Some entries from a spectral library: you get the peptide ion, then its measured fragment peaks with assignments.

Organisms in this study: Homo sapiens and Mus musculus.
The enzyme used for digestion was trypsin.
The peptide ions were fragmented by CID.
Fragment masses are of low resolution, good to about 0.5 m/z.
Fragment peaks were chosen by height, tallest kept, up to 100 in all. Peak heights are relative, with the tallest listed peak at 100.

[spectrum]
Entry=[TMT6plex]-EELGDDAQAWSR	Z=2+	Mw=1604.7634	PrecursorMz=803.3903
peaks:
- moz 329.2, ab 6
- moz 359.1, ab 9, ann b1
- moz 376.2, ab 8
- moz 390.4, ab 7
- moz 445.1, ab 9
- moz 447.1, ab 6
- moz 488.2, ab 15, ann b2
- moz 489.3, ab 7
- moz 504.3, ab 8
- moz 573.9, ab 8
- moz 579.8, ab 8
- moz 580.5, ab 7
- moz 592.6, ab 6
- moz 601.4, ab 6, ann b3
- moz 602.8, ab 6
- moz 605.9, ab 11
- moz 606.7, ab 6
- moz 616.0, ab 7
- moz 621.9, ab 7
- moz 658.5, ab 7, ann b4
- moz 671.1, ab 8
- moz 674.8, ab 7
- moz 684.3, ab 7
- moz 686.9, ab 7
- moz 691.1, ab 8
- moz 695.1, ab 8
- moz 714.5, ab 6
- moz 718.3, ab 72, ann y6
- moz 719.5, ab 19
- moz 724.3, ab 6
- moz 732.0, ab 8
- moz 739.5, ab 11
- moz 753.5, ab 10
- moz 755.0, ab 6
- moz 756.9, ab 7
- moz 758.6, ab 8
- moz 760.4, ab 11
- moz 762.2, ab 11
- moz 762.8, ab 7
- moz 763.7, ab 8
- moz 767.4, ab 13
- moz 768.4, ab 14
- moz 770.6, ab 32
- moz 771.4, ab 36
- moz 772.2, ab 19
- moz 773.3, ab 39, ann b5
- moz 774.3, ab 17, ann b5 M+1
- moz 775.2, ab 6
- moz 776.0, ab 9
- moz 777.0, ab 15
- moz 778.8, ab 7
- moz 781.6, ab 7
- moz 782.6, ab 21
- moz 784.2, ab 8
- moz 785.2, ab 29
- moz 785.9, ab 42
- moz 787.0, ab 16
- moz 787.9, ab 25
- moz 790.4, ab 7
- moz 791.4, ab 46
- moz 792.2, ab 31
- moz 794.0, ab 10
- moz 794.7, ab 25, ann precursor-H2O++
- moz 812.3, ab 8
- moz 820.6, ab 6
- moz 833.5, ab 32, ann y7
- moz 834.5, ab 6, ann y7 M+1
- moz 850.3, ab 8
- moz 859.7, ab 8
- moz 861.7, ab 7
- moz 883.2, ab 6
- moz 888.6, ab 100, ann b6
- moz 913.2, ab 8
- moz 917.3, ab 6
- moz 948.7, ab 10
- moz 949.6, ab 11
- moz 959.5, ab 6, ann b7
- moz 960.4, ab 10
- moz 990.5, ab 13
- moz 1001.5, ab 7
- moz 1005.2, ab 9, ann y9
- moz 1014.5, ab 6
- moz 1061.4, ab 8
- moz 1087.1, ab 8
- moz 1088.1, ab 7
- moz 1090.1, ab 6
- moz 1102.4, ab 7
- moz 1118.7, ab 27, ann y10
- moz 1158.7, ab 10, ann b9
- moz 1217.4, ab 6
- moz 1230.5, ab 11, ann y11-NH3
- moz 1247.4, ab 9, ann y11
- moz 1278.5, ab 18
- moz 1377.5, ab 10
- moz 1431.2, ab 9
- moz 1448.3, ab 11
- moz 1449.4, ab 11
- moz 1450.1, ab 15
- moz 1451.2, ab 14
- moz 1452.3, ab 14
Chance of being right: 99%